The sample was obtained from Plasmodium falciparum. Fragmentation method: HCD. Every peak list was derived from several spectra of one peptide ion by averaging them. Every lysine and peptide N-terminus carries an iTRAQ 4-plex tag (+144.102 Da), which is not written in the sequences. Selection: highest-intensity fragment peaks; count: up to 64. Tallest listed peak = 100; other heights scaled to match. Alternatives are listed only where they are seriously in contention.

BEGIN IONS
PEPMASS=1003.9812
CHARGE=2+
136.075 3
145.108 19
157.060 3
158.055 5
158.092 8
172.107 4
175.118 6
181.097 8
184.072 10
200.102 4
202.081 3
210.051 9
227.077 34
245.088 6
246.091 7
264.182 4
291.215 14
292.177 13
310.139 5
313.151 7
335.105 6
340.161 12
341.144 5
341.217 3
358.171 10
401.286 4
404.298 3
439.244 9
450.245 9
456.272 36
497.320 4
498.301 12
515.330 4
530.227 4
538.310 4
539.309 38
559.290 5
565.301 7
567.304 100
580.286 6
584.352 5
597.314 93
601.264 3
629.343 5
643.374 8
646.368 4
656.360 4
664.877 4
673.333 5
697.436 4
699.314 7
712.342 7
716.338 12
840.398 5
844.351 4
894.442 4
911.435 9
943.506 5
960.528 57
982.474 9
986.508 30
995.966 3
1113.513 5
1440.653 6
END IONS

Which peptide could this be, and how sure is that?
FFQPTEMAAQDFFQR [0.99]

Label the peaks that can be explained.
- 175.118: y1
- 450.245: y3
- 597.314: y4
- 712.342: y5
- 840.398: y6
- 911.435: y7
- 982.474: y8
- 1113.513: y9
- 1440.653: y12
- 292.177: b1
- 439.244: b2
- 567.304: b3
- 894.442: b6
- 158.092: y1-NH3
- 580.286: y4-NH3
- 264.182: a1
- 539.309: a3
- 172.107: AQ-CO internal
- 200.102: AQ internal
- 530.227: PTEMA internal
- 601.264: PTEMAA internal
- 145.108: tag ion

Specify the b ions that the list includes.
b1, b2, b3 and b6.

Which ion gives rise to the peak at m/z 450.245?
At m/z 450.245 the ion is y3, which denotes the last 3 residues (FQR), charge 1+.

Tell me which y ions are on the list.
y1, y3, y4, y5, y6, y7, y8, y9 and y12.